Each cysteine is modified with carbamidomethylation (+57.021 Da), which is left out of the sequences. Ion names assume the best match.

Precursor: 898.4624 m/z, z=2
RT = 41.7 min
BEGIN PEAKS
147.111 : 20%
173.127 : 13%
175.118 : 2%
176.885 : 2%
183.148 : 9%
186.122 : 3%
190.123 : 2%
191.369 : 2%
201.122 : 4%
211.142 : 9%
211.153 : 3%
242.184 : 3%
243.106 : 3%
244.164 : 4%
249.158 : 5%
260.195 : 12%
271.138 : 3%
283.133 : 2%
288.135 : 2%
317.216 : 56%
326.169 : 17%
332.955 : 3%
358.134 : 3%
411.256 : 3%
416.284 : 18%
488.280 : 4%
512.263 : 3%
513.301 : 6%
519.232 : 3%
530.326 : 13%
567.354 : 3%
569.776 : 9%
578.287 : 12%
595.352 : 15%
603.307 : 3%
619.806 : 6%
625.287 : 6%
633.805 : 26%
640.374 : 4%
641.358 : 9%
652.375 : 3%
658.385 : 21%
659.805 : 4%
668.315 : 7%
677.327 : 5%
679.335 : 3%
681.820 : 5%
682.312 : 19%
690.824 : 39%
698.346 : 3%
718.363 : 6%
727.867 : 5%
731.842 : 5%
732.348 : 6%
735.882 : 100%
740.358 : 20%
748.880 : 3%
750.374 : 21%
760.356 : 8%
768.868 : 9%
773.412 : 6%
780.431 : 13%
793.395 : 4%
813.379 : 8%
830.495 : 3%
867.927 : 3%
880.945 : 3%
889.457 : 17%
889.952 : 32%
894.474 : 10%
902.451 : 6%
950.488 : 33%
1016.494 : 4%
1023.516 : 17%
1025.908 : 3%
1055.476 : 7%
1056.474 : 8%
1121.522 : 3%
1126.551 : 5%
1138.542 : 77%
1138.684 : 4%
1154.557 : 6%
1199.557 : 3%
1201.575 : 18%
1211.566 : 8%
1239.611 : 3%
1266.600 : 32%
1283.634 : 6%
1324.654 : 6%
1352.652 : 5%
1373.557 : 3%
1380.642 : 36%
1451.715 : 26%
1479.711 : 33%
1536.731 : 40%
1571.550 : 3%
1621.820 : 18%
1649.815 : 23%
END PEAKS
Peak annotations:
147.11: y(1)+
260.20: y(2)+
317.22: y(3)+
416.28: y(4)+
530.33: y(5)+
658.39: y(6)+
773.41: y(7)+
902.45: y(8)+
1016.49: y(9)+
1201.58: y(11)+
679.34: y(12)++
735.88: y(13)++
793.40: y(14)++
211.14: b(2)+
326.17: b(3)+
595.35: b(5)+
652.38: b(6)+
780.43: b(7)+
894.47: b(8)+
1023.52: b(9)+
512.26: b(9)++
1138.54: b(10)+
569.78: b(10)++
1266.60: b(11)+
633.81: b(11)++
1380.64: b(12)+
690.82: b(12)++
1479.71: b(13)+
740.36: b(13)++
1536.73: b(14)+
768.87: b(14)++
1649.82: b(15)+
242.18: y(2)-H2O+
513.30: y(5)-NH3+
641.36: y(6)-NH3+
1126.55: y(10)-H2O+
1121.52: b(10)-NH3+
625.29: b(11)-NH3++
681.82: b(12)-H2O++
682.31: b(12)-NH3++
731.84: b(13)-NH3++
760.36: b(14)-NH3++
183.15: a(2)+
567.35: a(5)+
1352.65: a(12)+
1451.72: a(13)+
1621.82: a(15)+
889.46: precursor-H2O++
889.95: precursor-NH3++
243.11: int QN
271.14: int NVG
358.13: int DQN
732.35: b(13)-NH3++ M+1
Candidate: [Delta:H(2)C(2)]-LADLRGQNEDQNVGIK
Assignment confidence: moderate

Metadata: Digestion protease: trypsin. Instrument: Orbitrap Fusion Lumos; fragmentation: HCD.